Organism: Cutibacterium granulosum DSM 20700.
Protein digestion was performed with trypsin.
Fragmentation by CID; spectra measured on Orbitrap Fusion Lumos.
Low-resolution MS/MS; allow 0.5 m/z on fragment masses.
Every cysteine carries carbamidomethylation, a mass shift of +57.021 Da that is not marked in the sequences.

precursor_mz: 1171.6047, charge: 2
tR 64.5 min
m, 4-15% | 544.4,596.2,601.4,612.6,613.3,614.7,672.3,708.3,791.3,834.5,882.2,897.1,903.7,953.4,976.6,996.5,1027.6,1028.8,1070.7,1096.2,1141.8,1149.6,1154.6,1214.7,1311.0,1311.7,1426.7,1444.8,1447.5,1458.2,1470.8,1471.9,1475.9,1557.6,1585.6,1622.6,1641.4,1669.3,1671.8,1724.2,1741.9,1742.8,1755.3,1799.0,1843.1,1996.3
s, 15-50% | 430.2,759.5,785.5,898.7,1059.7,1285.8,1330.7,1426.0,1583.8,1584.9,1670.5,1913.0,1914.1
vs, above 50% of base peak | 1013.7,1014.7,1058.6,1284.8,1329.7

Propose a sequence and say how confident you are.
1. LRTETAILDGVDWLGTGNPADK, 99%

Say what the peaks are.
430.2: y4, 544.4: y5 +N, 759.5: y8 +GTG, 1058.6: y10 +WL, 1329.7: y13 +GVD, 1444.8: y14 +D, 1843.1: y18, 672.3: b6, 785.5: b7 +I, 898.7: b8 +L, 1013.7: b9 +D, 1070.7: b10 +G, 1284.8: b12 +VD, 1470.8: b13 +W, 1583.8: b14 +L, 1799.0: b17 +GTG, 1913.0: b18 +N, 1311.7: y13-18, 1426.7: y14-18, 1141.8: a11, 601.4: b5 or y6, 1741.9: y17 or b16, 1014.7: b9 13C, 1059.7: y10 13C, 1285.8: b12 13C, 1330.7: y13 13C, 1471.9: b13 13C, 1584.9: b14 13C, 1914.1: b18 13C